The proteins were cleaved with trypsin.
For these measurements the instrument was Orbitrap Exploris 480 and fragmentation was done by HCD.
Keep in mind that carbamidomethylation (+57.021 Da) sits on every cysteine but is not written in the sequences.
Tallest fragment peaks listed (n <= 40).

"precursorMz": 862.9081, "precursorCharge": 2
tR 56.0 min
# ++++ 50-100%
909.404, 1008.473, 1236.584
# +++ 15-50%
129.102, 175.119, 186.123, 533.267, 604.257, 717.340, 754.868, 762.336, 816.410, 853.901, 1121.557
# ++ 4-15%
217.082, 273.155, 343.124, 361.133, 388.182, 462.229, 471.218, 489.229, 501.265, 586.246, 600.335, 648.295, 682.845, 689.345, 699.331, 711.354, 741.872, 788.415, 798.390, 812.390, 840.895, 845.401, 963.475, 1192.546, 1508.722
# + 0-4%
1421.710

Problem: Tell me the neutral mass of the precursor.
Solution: Taking the proton mass 1.00728 off the m/z and then multiplying by 2 gives 1723.802 Da.

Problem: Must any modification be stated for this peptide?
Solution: No modification to report.

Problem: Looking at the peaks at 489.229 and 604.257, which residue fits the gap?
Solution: The spacing comes out at 115.028. That corresponds to aspartate (D), residue mass 115.027.

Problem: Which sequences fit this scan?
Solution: TDSGKDIVFNDASAER
Estimated confidence: secure, 99%

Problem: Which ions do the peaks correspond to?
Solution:
175.119  y1
186.123  GK internal
217.082  b2
273.155  SGK internal
343.124  b4-H2O
361.133  b4
388.182  DSGK internal
462.229  y4
471.218  b5-H2O
489.229  b5
533.267  y5
586.246  b6-H2O
604.257  b6
648.295  y6
682.845  y12^2
689.345  a7
699.331  b7-H2O
711.354  y13^2
717.340  b7
754.868  y14^2
762.336  y7
788.415  a8
798.390  b8-H2O
812.390  y15^2
816.410  b8
853.901  prec-H2O^2
909.404  y8
963.475  b9
1008.473  y9
1121.557  y10
1192.546  b11
1236.584  y11
1421.710  y13
1508.722  y14